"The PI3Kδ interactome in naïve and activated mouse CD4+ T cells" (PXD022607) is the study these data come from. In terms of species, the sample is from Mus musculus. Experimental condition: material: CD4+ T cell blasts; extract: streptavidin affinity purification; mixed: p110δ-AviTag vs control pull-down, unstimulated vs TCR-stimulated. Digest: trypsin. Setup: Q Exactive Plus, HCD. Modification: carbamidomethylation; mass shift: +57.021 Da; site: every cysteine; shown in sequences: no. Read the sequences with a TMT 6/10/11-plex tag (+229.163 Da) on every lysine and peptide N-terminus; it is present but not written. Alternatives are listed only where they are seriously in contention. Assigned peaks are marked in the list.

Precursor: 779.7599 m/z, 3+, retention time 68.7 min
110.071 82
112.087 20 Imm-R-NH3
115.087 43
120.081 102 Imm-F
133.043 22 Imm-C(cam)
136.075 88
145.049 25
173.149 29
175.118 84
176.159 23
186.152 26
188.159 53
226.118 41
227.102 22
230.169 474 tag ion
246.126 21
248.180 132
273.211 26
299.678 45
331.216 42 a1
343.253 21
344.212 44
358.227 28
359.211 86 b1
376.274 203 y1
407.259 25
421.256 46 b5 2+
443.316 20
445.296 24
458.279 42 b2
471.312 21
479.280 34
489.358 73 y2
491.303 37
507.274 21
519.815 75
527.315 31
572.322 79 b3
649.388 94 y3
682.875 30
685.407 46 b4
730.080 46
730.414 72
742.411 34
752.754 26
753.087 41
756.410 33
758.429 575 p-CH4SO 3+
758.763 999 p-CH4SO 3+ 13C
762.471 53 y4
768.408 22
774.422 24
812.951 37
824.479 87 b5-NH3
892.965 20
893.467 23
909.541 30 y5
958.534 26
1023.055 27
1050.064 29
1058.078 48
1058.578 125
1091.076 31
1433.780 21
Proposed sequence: EVNLRPQM[+15.9949]SQFLCLK
Probability correct: 99%
Modified residues: oxidation on M8
Formula: C97[13C]8H175N25[15N]2O28S2
Cleavages seen: 10 of 14
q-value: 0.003
From protein: Proto-oncogene vav (Vav1, P27870)
Protein positions: 59-73
Observed mass: 2336.258 Da
Order taken from the database: P6-Q10